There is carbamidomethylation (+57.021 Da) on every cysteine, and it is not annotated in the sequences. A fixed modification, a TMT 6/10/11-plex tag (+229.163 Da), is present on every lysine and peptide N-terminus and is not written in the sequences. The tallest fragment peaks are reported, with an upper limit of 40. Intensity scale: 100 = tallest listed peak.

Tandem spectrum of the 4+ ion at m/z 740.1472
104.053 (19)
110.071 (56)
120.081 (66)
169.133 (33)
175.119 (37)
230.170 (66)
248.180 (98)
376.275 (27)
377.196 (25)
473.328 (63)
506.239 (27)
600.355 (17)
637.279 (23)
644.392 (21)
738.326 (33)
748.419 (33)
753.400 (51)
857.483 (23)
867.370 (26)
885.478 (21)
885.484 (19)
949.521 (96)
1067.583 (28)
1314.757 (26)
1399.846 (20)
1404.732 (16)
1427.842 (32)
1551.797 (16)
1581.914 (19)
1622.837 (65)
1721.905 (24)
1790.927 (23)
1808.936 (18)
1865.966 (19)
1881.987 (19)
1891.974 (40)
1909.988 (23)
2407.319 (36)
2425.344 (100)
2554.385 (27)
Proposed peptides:
1. GAEIVADTFRDFAVSTVPVSGPSHLR 90%
Calculated mass: 2956.5610 Da
Mass error: -0.4 ppm
Measured neutral mass: 2956.560 Da
Fragment annotation: immonium H 110.07; immonium F 120.08; y(1) 175.12; intact tag 230.17; b(4) 600.36; y(7) 753.40; b(7) 885.48; y(9) 949.52; b(11) 1404.73; b(12) 1551.80; b(13) 1622.84; b(14) 1721.91; b(15)-H2O 1790.93; b(15) 1808.94; a(16) 1881.99; b(16)-H2O 1891.97; b(16) 1909.99

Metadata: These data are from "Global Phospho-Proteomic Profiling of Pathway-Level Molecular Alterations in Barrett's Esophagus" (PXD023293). This one is from Homo sapiens. The sample: material: esophageal biopsy; multiplexed: Barrett's esophagus, paired adjacent normal and non-Barrett's control biopsies. The sample was digested using trypsin. Acquired on Q Exactive HF-X. Peaks come from MaxQuant's processed lists, in which most multiply charged fragments are given as 1+.